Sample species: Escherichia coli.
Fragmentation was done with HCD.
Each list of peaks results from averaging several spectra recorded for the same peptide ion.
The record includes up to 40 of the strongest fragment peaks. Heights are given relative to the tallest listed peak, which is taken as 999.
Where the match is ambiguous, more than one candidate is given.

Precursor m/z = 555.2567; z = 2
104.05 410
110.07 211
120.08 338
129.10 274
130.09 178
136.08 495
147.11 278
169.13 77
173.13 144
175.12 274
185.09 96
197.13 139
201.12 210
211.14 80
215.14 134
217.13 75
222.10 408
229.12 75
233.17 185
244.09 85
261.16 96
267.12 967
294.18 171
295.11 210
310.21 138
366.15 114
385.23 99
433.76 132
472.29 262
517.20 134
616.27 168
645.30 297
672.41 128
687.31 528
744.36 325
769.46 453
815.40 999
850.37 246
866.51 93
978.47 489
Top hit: MYAVFQSGGK + a sodium ion in place of a proton (+21.982 Da) (site open)
Estimated confidence: 90%
Protein match: Large ribosomal subunit protein bL21 (rplU, P0AG48) | Protein positions: 1-10
Annotation:
815.40: y8
267.12: a2
136.08: Y immonium
978.47: y9
104.05: M immonium
120.08: F immonium
744.36: y7
645.30: y6
295.11: b2
366.15: b3